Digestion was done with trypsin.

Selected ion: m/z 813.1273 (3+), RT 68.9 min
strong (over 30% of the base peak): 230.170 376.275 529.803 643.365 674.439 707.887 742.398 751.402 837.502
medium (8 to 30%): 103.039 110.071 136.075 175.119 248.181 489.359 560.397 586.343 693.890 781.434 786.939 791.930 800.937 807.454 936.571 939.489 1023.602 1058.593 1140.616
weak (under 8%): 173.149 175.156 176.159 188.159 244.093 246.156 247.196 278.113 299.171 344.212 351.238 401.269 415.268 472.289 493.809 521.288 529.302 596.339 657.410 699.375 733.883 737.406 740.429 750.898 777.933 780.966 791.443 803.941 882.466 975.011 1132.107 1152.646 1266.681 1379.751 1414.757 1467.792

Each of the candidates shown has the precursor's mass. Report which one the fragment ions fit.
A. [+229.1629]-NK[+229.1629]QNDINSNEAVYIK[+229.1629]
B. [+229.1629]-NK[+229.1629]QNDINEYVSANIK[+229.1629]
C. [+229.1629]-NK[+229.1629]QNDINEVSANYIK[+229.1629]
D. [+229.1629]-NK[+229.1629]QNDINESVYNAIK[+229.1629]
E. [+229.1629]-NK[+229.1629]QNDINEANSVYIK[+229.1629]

Chosen: D ([+229.1629]-NK[+229.1629]QNDINESVYNAIK[+229.1629]).

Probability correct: 0.99
Fragment annotation:
y1: 376.275
y2: 489.359
y3: 560.397
y4: 674.439
y5: 837.502
y6: 936.571
y7: 1023.602
y8: 1152.646
y9: 1266.681
b1: 344.212
b2++: 351.238
b3++: 415.268
b4++: 472.289
b5: 1058.593
b5++: 529.803
b6++: 586.343
b7++: 643.365
b8: 1414.757
b8++: 707.887
b9++: 751.402
b10++: 800.937
b11++: 882.466
b12++: 939.489
b13++: 975.011
y4-NH3: 657.410
b5-NH3++: 521.288
b8-NH3++: 699.375
b9-H2O++: 742.398
b10-H2O++: 791.930
parent-NH3+++: 807.454
internal NE: 244.093
internal YN: 278.113
internal NAI: 299.171
imm. Y: 136.075
intact tag: 230.170